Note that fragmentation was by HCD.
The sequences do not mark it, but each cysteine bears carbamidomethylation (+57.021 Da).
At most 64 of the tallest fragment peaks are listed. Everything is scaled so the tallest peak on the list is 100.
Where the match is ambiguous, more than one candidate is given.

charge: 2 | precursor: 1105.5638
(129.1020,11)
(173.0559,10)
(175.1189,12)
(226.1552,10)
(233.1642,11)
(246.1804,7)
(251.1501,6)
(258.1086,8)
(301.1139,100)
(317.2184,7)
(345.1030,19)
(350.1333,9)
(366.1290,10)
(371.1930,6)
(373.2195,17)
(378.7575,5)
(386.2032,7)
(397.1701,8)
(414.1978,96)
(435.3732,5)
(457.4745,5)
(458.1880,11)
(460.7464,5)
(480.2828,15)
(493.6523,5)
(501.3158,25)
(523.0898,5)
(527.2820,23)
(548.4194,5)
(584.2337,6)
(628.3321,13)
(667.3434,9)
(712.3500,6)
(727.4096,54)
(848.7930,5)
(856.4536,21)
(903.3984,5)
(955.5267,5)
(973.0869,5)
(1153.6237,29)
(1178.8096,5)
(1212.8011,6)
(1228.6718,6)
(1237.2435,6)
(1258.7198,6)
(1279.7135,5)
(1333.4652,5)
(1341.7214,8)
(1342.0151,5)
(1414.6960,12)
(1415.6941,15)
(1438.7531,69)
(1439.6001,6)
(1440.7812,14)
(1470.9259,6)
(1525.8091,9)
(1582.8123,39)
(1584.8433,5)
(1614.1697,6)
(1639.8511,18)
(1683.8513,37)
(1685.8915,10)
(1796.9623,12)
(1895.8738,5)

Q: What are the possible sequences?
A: (carb)-EQLLTGSPTSPTVEPEKPTR
Chance of being right: 99%

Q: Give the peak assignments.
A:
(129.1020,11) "?"
(173.0559,10) "b1"
(175.1189,12) "y1"
(226.1552,10) "internal KP"
(233.1642,11) "?"
(246.1804,7) "?"
(251.1501,6) "?"
(258.1086,8) "?"
(301.1139,100) "b2"
(317.2184,7) "?"
(345.1030,19) "?"
(350.1333,9) "?"
(366.1290,10) "?"
(371.1930,6) "?"
(373.2195,17) "y3"
(378.7575,5) "?"
(386.2032,7) "a3"
(397.1701,8) "b3-17"
(414.1978,96) "b3"
(435.3732,5) "?"
(457.4745,5) "?"
(458.1880,11) "?"
(460.7464,5) "?"
(480.2828,15) "?"
(493.6523,5) "?"
(501.3158,25) "y4"
(523.0898,5) "?"
(527.2820,23) "b4"
(548.4194,5) "?"
(584.2337,6) "?"
(628.3321,13) "b5"
(667.3434,9) "b6-18"
(712.3500,6) "?"
(727.4096,54) "y6"
(848.7930,5) "?"
(856.4536,21) "y7"
(903.3984,5) "?"
(955.5267,5) "y8"
(973.0869,5) "?"
(1153.6237,29) "y10"
(1178.8096,5) "?"
(1212.8011,6) "?"
(1228.6718,6) "?"
(1237.2435,6) "?"
(1258.7198,6) "?"
(1279.7135,5) "?"
(1333.4652,5) "?"
(1341.7214,8) "?"
(1342.0151,5) "?"
(1414.6960,12) "?"
(1415.6941,15) "?"
(1438.7531,69) "y13"
(1439.6001,6) "?"
(1440.7812,14) "?"
(1470.9259,6) "?"
(1525.8091,9) "?"
(1582.8123,39) "y15"
(1584.8433,5) "?"
(1614.1697,6) "?"
(1639.8511,18) "?"
(1683.8513,37) "y16"
(1685.8915,10) "?"
(1796.9623,12) "y17"
(1895.8738,5) "?"

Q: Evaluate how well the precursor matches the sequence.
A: The error is -4.3 ppm relative to the theoretical m/z of 1105.5686.

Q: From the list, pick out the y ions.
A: y1, y3, y4, y6, y7, y8, y10, y13, y15, y16 and y17.

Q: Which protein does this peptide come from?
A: (E3-independent) E2 ubiquitin-conjugating enzyme (UBE2O, Q9C0C9), residues 830 to 849.